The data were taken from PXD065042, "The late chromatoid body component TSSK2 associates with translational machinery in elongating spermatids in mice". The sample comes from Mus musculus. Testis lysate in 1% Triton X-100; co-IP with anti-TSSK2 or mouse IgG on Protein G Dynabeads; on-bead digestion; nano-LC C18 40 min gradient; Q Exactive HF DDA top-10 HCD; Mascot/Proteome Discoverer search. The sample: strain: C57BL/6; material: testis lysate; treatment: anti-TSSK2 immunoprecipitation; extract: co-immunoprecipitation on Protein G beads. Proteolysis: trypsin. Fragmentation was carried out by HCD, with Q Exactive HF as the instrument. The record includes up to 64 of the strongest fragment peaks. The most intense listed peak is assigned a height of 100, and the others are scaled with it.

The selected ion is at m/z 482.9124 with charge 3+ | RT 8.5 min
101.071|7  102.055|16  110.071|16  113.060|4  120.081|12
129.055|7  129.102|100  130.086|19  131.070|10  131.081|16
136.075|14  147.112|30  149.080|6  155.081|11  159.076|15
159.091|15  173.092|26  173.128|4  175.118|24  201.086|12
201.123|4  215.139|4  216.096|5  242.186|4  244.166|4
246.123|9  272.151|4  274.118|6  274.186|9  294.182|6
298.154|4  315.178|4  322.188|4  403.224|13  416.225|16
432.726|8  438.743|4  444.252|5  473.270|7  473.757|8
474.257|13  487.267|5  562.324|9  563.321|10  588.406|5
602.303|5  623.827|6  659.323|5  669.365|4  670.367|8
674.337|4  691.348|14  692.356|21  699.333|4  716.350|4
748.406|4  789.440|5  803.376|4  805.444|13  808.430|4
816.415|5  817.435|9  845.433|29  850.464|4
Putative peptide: AESWKPADTEGKK [secure]
Modified residues: none | Calculated monoisotopic mass: 1445.7151 Da | Cleavages seen: 6 of 12 | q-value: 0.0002 | Observed mass: 1445.715 Da | Order not shown by the fragments: A1-E2, S3-W4, A7-D8, T9-K12
Assigned peaks:
  147.112 y1
  562.324 y5
  845.433 y8
  487.267 y9^2+
  623.827 y11^2+
  201.086 b2
  602.303 b5
  699.333 b6
  129.102 y1-H2O
  130.086 y1-NH3
  444.252 y4-NH3
  659.323 y6-H2O
  173.092 a2
  102.055 imm(E)
  159.091 imm(W)